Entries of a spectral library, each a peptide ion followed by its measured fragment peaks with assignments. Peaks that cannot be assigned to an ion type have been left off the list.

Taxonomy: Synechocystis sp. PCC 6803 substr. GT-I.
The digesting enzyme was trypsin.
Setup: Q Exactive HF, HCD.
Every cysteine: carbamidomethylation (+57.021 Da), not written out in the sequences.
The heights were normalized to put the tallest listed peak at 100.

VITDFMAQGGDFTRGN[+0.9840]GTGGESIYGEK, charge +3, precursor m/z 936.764
213.160 58 b(2)
215.139 6 IT internal
217.082 10 TD internal
251.121 6 FM-CO internal
279.117 6 FM internal
314.207 10 b(3)
333.177 25 y(3)
364.150 31 TDF internal
394.142 6 DFM internal
411.225 6 b(4)-H2O
429.234 15 b(4)
463.219 12 IYGE internal
477.234 6 ITDF internal
495.191 9 TDFM internal
496.240 30 y(4)
548.307 8 a(5)
558.294 5 b(5)-H2O
576.303 10 b(5)
696.357 10 y(6)
707.345 5 b(6)
763.854 5 y(15)^2+
837.393 18 y(16)^2+
923.418 16 y(18)^2+
931.094 6 p-NH3^3+
939.447 9 y(9)
943.420 8 y(19)-NH3^2+
951.927 84 y(19)^2+
1006.950 9 y(20)-H2O^2+
1007.445 28 y(20)-NH3^2+
1015.957 53 y(20)^2+
1042.468 5 y(21)-H2O^2+
1042.969 8 y(21)-NH3^2+
1051.475 98 y(21)^2+
1097.511 29 y(11)
1116.995 65 y(22)^2+
1182.024 5 y(23)-NH3^2+
1190.529 39 y(23)^2+
1248.042 37 y(24)^2+
1269.562 7 y(13)
1289.558 8 y(25)-H2O^2+
1290.062 14 y(25)-NH3^2+
1298.568 100 y(25)^2+
1355.108 5 y(26)^2+
1673.777 5 y(16)
1674.780 6 y(16) isotope
1902.846 6 y(19)
Match confidence: 0.95

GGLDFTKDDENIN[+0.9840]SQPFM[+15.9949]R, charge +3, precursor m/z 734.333
175.119 14 y(1)
185.056 6 N[+0.9840]S-H2O internal
200.140 12 a(3)
203.067 5 N[+0.9840]S internal
228.135 17 b(3)
229.119 10 LD internal
230.151 5 TK internal
231.062 7 DD internal
283.642 12 y(4)^2+
322.154 7 y(2)
343.161 18 b(4)
360.103 6 DDE internal
469.223 6 y(3)
474.147 11 DDEN internal
490.229 7 b(5)
502.277 51 y(4)-CH4SO
505.244 5 y(8)^2+
566.276 79 y(4)
591.276 6 b(6)
596.758 6 b(11)^2+
630.335 11 y(5)-CH4SO
694.335 18 y(5)
717.369 18 y(6)-CH4SO
781.367 27 y(6)
832.396 63 y(7)-CH4SO
856.388 5 y(14)^2+
878.383 7 y(7)-H2O
879.371 7 y(7)-NH3
896.393 100 y(7)
945.484 6 y(8)-CH4SO
949.420 9 b(9)
987.426 6 y(16)^2+
1009.476 7 y(8)
1060.464 5 b(10)-H2O
1078.469 28 b(10)
1174.503 6 b(11)-H2O
1175.488 11 b(11)-NH3
1192.512 57 b(11)
1305.597 9 b(12)
Match confidence: 0.99